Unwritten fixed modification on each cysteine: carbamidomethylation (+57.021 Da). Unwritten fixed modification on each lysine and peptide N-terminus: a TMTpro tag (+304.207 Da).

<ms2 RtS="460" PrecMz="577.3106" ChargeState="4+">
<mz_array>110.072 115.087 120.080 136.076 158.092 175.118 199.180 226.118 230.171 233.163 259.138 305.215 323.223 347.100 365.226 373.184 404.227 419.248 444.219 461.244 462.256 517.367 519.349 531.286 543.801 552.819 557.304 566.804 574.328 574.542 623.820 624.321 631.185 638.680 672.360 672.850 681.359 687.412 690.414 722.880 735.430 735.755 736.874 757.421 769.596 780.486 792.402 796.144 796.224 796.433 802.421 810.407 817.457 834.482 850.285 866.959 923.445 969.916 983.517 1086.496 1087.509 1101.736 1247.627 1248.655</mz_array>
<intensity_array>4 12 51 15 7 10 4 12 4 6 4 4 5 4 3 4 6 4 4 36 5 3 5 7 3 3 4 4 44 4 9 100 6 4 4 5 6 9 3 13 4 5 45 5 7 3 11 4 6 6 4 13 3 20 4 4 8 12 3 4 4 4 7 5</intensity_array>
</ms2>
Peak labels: y1+ (175.118) | y4+ (404.227) | y5+ (461.244) | y6+ (574.328) | y7+ (687.412) | y8+ (834.482) | y17++ (923.445) | b6++ (531.286) | b7++ (566.804) | b8+ (1247.627) | b8++ (624.321) | b9++ (672.850) | b10++ (736.874) | b11++ (810.407) | b12++ (866.959) | y1-NH3+ (158.092) | y2-NH3+ (259.138) | y5-NH3+ (444.219) | y6-NH3+ (557.304) | y8-NH3+ (817.457) | internal PQ (226.118) | internal CAD (347.100) | internal PQF (373.184) | imm(F) (120.080) | intact tag (305.215)
What it could be:
1. RPTEICADPQFIIGGATR [very strong]
Modifications: only the fixed ones
Chemical formula: C94[13C]7H165N27[15N]2O30S
Mass error: -1.8 ppm
Cleavages seen: 11 of 17
From protein: Calpain-2 catalytic subunit (CAPN2, P17655)
Location: 77-94
Organism: Homo sapiens
Residues whose order the peaks leave open: P2-C6, G15-T17

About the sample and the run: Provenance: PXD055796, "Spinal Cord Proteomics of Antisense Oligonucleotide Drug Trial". Organism of origin: Homo sapiens. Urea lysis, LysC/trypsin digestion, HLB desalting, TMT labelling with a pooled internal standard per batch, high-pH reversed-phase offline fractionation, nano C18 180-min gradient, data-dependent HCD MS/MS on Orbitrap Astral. The proteins were cleaved with trypsin. How were the spectra acquired? On Orbitrap Astral, using HCD.